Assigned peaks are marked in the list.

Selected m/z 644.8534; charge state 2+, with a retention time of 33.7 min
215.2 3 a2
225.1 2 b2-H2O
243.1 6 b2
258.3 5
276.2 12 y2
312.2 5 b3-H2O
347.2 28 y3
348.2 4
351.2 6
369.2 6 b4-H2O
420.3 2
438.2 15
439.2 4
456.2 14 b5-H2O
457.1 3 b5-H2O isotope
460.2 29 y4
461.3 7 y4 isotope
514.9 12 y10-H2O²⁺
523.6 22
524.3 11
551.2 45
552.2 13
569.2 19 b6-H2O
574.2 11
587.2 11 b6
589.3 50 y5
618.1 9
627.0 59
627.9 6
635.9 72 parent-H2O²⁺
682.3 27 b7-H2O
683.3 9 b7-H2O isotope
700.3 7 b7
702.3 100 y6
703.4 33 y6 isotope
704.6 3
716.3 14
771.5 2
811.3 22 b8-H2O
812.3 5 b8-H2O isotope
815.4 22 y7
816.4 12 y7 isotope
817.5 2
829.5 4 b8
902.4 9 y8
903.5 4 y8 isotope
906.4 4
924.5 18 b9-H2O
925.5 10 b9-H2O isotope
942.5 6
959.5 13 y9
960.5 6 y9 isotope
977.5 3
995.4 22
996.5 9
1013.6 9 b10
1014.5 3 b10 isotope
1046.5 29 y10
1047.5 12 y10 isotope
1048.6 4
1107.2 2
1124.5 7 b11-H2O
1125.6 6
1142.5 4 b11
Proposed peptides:
1. ELSGSILELAEK 0.99
Mods: none
Elemental formula: C56H97N13O21
Monoisotopic mass: 1287.6922 Da
Precursor error: +0.0 ppm
Share of listed intensity explained: 69%
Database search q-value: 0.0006
Measured neutral mass: 1287.692 Da

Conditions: The sample derives from Xenopus laevis. Experimental condition: material: oocytes; extract: glutathione pull-down, in-gel tryptic digest. Proteins were cut into peptides with trypsin. Analysis was carried out on LTQ Orbitrap Velos. Fragments were measured at unit resolution, so match them within 0.5 m/z.